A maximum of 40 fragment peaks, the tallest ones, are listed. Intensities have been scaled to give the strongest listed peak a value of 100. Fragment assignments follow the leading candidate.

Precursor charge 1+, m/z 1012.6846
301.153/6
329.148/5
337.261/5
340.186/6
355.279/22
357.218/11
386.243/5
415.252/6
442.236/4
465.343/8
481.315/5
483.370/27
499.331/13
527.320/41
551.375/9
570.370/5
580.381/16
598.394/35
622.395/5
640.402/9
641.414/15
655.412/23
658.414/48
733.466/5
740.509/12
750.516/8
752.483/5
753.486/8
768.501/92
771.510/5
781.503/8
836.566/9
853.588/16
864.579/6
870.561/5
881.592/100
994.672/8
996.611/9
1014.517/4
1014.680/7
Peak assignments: 658.414 (y(6)); 771.510 (y(7)); 355.279 (b(3)); 483.370 (b(4)); 598.394 (b(5)); 655.412 (b(6)); 768.501 (b(7)); 881.592 (b(8)); 640.402 (y(6)-H2O); 753.486 (y(7)-H2O); 465.343 (b(4)-H2O); 580.381 (b(5)-H2O); 750.516 (b(7)-H2O); 864.579 (b(8)-NH3); 740.509 (a(7)); 853.588 (a(8)); 994.672 (precursor-H2O); 301.153 (int KDG); 357.218 (int IKD)
Match: KLIKDGLII
Estimated probability: 99%
Calculated monoisotopic mass: 1011.6692 Da
Mass error: +8.0 ppm
Share of listed intensity explained: 73%
Neutral mass: 1011.677 Da
Order not fixed by the main ion series: K1-L2

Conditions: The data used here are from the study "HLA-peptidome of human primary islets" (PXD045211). The sample was taken from Homo sapiens. Experimental condition: material: pancreatic islets; clinical group: non-diabetic donor; treatment: none (untreated); extract: HLA class I-bound peptides (W6/32 immunoprecipitation). Protease treatment was omitted before the peptides were measured. Acquisition instrument: timsTOF SCP.